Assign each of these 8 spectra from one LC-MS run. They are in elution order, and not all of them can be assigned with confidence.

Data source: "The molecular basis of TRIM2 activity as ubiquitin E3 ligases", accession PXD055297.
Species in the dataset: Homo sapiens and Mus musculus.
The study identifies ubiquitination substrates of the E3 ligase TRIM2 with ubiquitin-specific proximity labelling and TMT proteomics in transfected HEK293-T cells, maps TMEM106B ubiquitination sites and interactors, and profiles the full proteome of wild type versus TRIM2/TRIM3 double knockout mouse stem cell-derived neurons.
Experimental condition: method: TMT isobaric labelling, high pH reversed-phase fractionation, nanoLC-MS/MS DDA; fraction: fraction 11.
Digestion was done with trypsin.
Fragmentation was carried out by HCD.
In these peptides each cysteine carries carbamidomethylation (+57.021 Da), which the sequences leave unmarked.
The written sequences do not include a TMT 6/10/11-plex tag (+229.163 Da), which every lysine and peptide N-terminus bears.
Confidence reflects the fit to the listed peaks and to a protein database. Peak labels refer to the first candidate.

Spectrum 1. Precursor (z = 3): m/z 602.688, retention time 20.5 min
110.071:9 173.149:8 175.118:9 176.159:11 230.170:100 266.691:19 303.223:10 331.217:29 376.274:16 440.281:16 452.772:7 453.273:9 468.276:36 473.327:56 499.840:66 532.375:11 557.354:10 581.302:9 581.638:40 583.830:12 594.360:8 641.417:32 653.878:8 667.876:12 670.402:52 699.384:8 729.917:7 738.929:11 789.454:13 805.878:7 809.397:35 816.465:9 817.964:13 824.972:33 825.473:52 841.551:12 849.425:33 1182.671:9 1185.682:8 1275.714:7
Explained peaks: none
Best candidate: unknown

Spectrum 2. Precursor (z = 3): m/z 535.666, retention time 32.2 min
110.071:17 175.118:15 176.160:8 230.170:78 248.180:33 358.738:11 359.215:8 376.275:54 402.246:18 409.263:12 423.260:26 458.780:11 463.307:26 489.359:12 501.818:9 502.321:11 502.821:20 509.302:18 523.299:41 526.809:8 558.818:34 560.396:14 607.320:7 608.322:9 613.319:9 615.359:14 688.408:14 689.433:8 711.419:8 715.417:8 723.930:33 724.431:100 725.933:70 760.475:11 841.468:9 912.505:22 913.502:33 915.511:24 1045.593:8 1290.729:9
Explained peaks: none
Best candidate: unassigned

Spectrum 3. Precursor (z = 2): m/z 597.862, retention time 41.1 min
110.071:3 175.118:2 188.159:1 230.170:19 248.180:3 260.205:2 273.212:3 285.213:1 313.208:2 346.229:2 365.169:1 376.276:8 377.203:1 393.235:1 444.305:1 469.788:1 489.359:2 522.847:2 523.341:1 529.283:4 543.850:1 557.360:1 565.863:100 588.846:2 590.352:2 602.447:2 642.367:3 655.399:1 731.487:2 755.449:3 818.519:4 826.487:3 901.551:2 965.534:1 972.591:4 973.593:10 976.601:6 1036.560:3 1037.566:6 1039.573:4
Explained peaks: none
Best candidate: no reliable match

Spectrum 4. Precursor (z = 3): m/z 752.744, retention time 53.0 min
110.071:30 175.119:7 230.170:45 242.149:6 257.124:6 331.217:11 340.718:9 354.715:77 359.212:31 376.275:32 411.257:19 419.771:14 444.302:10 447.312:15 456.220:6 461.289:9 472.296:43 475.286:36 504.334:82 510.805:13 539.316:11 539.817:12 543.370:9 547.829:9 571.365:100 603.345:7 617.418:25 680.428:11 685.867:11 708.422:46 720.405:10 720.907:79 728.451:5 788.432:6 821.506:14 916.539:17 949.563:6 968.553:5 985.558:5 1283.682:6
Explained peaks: none
Best candidate: unassigned

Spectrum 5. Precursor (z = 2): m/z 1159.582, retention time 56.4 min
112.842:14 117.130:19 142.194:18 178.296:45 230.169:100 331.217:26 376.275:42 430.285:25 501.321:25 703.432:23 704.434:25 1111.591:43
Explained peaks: none
Best candidate: none found

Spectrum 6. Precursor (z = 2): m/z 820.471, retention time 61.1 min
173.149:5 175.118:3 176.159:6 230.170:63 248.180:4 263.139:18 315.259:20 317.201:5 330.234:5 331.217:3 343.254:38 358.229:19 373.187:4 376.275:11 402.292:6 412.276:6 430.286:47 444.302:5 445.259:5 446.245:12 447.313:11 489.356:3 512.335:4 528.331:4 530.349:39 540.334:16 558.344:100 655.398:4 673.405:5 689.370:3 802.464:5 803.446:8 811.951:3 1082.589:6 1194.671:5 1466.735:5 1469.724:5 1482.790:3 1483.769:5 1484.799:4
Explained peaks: none
Best candidate: none found

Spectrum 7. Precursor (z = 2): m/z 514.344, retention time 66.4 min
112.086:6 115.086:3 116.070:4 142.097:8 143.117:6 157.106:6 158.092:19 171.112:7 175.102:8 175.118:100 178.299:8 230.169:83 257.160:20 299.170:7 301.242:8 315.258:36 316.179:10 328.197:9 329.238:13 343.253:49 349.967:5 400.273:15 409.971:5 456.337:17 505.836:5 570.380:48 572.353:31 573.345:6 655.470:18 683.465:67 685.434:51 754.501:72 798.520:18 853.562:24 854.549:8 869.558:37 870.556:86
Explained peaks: none
Best candidate: unassigned

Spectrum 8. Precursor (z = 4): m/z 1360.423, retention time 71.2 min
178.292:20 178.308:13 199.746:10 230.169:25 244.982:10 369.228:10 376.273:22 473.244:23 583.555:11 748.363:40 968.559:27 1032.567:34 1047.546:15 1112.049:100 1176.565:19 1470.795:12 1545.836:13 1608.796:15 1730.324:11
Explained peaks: none
Best candidate: not identified